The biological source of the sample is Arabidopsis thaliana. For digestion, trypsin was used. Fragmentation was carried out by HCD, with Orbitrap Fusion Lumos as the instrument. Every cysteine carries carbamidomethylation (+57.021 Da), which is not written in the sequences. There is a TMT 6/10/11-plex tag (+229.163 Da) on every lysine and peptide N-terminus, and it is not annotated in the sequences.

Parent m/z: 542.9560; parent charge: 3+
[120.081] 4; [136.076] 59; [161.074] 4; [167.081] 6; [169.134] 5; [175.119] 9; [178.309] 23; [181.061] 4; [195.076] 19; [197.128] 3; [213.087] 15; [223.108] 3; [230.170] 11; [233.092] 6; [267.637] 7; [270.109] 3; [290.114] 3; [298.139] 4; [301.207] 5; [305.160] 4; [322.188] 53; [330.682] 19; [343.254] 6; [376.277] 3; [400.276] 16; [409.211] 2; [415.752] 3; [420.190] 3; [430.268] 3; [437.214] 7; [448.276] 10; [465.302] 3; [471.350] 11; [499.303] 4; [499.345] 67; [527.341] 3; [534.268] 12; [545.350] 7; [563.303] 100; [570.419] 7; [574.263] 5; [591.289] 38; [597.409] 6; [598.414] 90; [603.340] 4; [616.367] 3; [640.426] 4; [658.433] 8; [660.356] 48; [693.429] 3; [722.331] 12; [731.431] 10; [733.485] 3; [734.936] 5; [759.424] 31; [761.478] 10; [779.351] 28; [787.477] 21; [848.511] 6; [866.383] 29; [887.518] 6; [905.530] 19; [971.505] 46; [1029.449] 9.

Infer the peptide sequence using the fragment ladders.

At charge 3+, a precursor m/z of 542.9560 gives a neutral mass of 1625.846 Da.

y-ion series, C-terminus onward, starting at 19.018 (water plus a proton):
y1 175.119: +156.101 = R
y2 322.188: +147.069 = F
y3 437.214: +115.026 = D
y4 534.268: +97.054 = P
y5 591.289: +57.021 = G
y6 722.331: +131.042 = M
y7 779.351: +57.020 = G
y8 866.383: +87.032 = S
y9 1029.449: +163.066 = Y
Gap between the last y ion and the whole peptide (MH+): 597.40 = an unread stretch

b ions, from the N-terminus, starting at a proton (1.007):
b1 343.254: +342.247 = L/I with the terminal +229.16
b2 400.276: +57.022 = G
b3 499.345: +99.069 = V
b4 598.414: +99.069 = V
b5 761.478: +163.064 = Y
b6 848.511: +87.033 = S
b7 905.530: +57.019 = G

The sequence assigned to this spectrum is IGVVYSGMGPDFR, and its computed mass is 1625.844 Da. The steps do not tell L from I, so the letters chosen there are not shown by the ladders.

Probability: 0.99
Identified fragments: y1 (175.119); y2 (322.188); y3 (437.214); y4 (534.268); y4++ (267.637); y5 (591.289); y6 (722.331); y7 (779.351); y8 (866.383); y9 (1029.449); b1 (343.254); b2 (400.276); b3 (499.345); b4 (598.414); b5 (761.478); b6 (848.511); b7 (905.530); y2-NH3 (305.160); y3-NH3 (420.190); y5-NH3 (574.263); b7-H2O (887.518); a3 (471.350); a4 (570.419); a5 (733.485); PD internal (213.087); GPD internal (270.109); immonium F (120.081); immonium Y (136.076); cleaved tag (230.170)